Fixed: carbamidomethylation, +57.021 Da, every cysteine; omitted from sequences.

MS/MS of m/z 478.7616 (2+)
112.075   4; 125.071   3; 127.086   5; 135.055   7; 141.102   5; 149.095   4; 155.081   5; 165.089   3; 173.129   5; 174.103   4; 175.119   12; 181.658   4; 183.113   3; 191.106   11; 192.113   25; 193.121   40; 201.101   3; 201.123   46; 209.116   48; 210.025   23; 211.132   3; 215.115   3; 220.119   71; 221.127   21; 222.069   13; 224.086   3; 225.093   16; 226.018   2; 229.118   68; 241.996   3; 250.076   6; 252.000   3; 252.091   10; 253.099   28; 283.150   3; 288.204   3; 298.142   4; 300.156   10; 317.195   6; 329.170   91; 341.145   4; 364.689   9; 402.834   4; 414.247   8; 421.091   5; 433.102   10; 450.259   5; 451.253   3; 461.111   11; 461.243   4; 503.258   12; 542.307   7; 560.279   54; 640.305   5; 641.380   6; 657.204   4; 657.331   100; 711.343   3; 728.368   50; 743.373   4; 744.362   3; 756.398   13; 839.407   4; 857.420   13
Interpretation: VTDVQPAAR (confidence 90%)
Molecular formula: C40H69N13O14
Calculated monoisotopic mass: 955.5087 Da
Precursor error: -0.0 ppm
Backbone bonds with an ion: 6 of 8
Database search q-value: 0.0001
Protein's organism: Mycobacterium tuberculosis
Order taken from the database: V1-T2
Marked peaks:
112.075   4 (?); 125.071   3 (?); 127.086   5 (?); 135.055   7 (?); 141.102   5 (?); 149.095   4 (?); 155.081   5 (?); 165.089   3 (?); 173.129   5 (a_2); 174.103   4 (?); 175.119   12 (y_1); 181.658   4 (?); 183.113   3 (b_2-H2O); 191.106   11 (?); 192.113   25 (?); 193.121   40 (?); 201.101   3 (?); 201.123   46 (b_2); 209.116   48 (?); 210.025   23 (?); 211.132   3 (?); 215.115   3 (?); 220.119   71 (?); 221.127   21 (?); 222.069   13 (?); 224.086   3 (?); 225.093   16 (?); 226.018   2 (?); 229.118   68 (?); 241.996   3 (?); 250.076   6 (?); 252.000   3 (?); 252.091   10 (?); 253.099   28 (?); 283.150   3 (?); 288.204   3 (?); 298.142   4 (b_3-H2O); 300.156   10 (?); 317.195   6 (y_3); 329.170   91 (?); 341.145   4 (?); 364.689   9 (?); 402.834   4 (?); 414.247   8 (y_4); 421.091   5 (?); 433.102   10 (?); 450.259   5 (?); 451.253   3 (?); 461.111   11 (?); 461.243   4 (?); 503.258   12 (?); 542.307   7 (y_5); 560.279   54 (?); 640.305   5 (?); 641.380   6 (y_6); 657.204   4 (?); 657.331   100 (?); 711.343   3 (?); 728.368   50 (?); 743.373   4 (?); 744.362   3 (?); 756.398   13 (y_7); 839.407   4 (?); 857.420   13 (?)
Looks chimeric with: VEAPGGEAAR [z=2] - 229.118 [b_2]; 300.156 [b_3]; 503.258 [y_5]; 560.279 [y_6]; 657.331 [y_7]; 728.368 [y_8]; 857.420 [y_9]

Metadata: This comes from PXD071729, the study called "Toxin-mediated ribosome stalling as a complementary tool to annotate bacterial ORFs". The sample comes from Mycobacterium tuberculosis H37Rv. Protease used: trypsin. MS/MS acquired on Orbitrap Eclipse.